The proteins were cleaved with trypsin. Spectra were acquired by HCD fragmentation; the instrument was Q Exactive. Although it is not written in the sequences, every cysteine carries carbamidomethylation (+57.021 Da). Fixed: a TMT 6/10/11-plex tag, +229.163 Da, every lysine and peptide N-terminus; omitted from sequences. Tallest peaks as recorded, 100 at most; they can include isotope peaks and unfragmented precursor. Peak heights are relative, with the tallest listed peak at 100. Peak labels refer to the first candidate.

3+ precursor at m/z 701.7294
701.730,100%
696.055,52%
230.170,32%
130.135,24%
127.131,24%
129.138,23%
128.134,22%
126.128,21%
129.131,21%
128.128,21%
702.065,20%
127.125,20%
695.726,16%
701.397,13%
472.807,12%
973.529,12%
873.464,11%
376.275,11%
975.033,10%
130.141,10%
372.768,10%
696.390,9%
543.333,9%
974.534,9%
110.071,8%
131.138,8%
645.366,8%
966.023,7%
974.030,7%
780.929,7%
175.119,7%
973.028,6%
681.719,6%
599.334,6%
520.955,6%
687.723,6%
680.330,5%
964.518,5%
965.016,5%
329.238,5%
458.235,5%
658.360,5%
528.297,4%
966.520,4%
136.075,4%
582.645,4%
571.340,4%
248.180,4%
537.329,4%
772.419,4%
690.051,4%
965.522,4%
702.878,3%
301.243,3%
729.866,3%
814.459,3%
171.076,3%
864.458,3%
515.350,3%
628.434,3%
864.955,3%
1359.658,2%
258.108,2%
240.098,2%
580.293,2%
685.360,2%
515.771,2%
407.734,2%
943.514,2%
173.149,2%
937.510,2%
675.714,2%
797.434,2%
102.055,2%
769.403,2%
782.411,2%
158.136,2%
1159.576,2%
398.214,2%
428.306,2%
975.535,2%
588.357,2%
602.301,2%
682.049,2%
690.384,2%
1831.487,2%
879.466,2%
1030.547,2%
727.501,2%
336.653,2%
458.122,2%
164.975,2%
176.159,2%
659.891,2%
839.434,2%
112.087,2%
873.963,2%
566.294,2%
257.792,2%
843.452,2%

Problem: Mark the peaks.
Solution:
  376.275 y1+ +K
  372.768 y4++ +VIR
  472.807 y6++ +AE
  537.329 y7++ +E
  645.366 y9++ +SE
  780.929 y11++ +RD
  520.955 y11+++
  329.238 b1+ +V
  428.306 b2+ +V
  543.333 b3+ +D
  814.459 b5+ +RD
  407.734 b5++
  515.771 b7++ +SE
  1159.576 b8+ +E
  580.293 b8++
  1359.658 b10+ +AE
  680.330 b10++
  729.866 b11++ +V
  864.458 b13++ +IR
  515.350 y2-NH3+
  628.434 y3-NH3+
  727.501 y4-NH3+
  772.419 y11-NH3++
  879.466 y13-NH3++
  797.434 b5-NH3+
  301.243 a1+
  695.726 parent-H2O+++
  696.055 parent-NH3+++
  701.730 parent+++
  102.055 imm(E)
  112.087 imm(R-NH3)
  230.170 whole tag
  126.128 reporter
  127.125 reporter
  127.131 reporter
  128.128 reporter
  128.134 reporter
  129.131 reporter
  129.138 reporter
  130.135 reporter
  130.141 reporter
  131.138 reporter
  696.390 parent-NH3+++ isotope
  702.065 parent+++ isotope
  864.955 b13++ isotope

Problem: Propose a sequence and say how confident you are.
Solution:
#1 VVDRDSEEAEVIRK, probability 99%